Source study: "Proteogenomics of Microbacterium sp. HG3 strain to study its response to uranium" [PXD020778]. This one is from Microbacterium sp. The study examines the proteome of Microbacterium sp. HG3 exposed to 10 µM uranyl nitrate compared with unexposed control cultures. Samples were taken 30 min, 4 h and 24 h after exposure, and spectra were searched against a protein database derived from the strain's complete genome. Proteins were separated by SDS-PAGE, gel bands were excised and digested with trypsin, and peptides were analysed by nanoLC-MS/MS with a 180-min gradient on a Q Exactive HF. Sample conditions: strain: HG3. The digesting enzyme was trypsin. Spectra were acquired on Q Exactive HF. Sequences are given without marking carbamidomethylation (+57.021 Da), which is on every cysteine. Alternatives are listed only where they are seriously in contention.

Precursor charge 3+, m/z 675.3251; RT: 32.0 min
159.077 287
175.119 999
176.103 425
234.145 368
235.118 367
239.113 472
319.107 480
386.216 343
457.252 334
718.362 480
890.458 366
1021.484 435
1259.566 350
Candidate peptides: {"TGCPVHLTHATMNFAPNR": 0.90}
Modifications: only the fixed ones | Molecular formula: C86H134N28O25S2 | Calculated mass: 2022.9516 Da | Matched intensity: 67% | Backbone bonds with an ion: 7 of 17 | Precursor neutral mass: 2022.953 Da
Labelled peaks: y_1 at 175.119, y_3 at 386.216, y_4 at 457.252, y_6 at 718.362, y_9 at 1021.484, b_2 at 159.077, b_3 at 319.107, int(TH) at 239.113